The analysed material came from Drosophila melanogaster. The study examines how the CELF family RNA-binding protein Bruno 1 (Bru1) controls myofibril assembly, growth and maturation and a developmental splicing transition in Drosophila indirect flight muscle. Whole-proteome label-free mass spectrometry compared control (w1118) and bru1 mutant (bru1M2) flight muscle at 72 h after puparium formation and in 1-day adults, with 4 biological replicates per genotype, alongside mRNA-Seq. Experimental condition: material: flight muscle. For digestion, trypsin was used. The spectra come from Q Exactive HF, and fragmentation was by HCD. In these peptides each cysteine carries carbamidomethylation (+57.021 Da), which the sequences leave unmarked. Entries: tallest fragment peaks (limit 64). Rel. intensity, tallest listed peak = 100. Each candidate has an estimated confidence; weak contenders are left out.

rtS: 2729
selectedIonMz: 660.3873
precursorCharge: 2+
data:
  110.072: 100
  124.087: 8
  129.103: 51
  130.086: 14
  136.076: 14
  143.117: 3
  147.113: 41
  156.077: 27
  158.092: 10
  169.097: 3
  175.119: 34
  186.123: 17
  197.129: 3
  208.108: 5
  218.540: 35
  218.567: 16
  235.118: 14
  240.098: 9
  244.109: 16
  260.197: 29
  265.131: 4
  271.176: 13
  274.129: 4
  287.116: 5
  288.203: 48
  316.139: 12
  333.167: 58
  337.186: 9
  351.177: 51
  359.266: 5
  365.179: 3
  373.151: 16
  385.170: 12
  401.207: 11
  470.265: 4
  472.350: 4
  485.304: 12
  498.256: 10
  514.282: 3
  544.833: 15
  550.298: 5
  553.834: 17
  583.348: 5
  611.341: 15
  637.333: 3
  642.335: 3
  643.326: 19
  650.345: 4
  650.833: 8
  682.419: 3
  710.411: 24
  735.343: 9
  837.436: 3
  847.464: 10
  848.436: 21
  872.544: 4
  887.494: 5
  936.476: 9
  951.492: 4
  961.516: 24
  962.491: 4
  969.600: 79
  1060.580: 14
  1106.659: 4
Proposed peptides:
- NVHPTGEILVLK | 0.99
Mods: none; Formula: C60H102N16O17; Calculated monoisotopic mass: 1318.7609 Da; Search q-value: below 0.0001
Annotation:
  147.113 y1
  260.197 y2
  359.266 y3
  472.350 y4
  872.544 y8
  969.600 y9
  485.304 y9 2+
  1106.659 y10
  553.834 y10 2+
  351.177 b3
  735.343 b7
  961.516 b9
  1060.580 b10
  129.103 y1-H2O
  130.086 y1-NH3
  544.833 y10-H2O 2+
  333.167 b3-H2O
  186.123 a2
  235.118 int HP
  385.170 int PTGE
  498.256 int PTGEI
  611.341 int PTGEIL
  110.072 imm(H)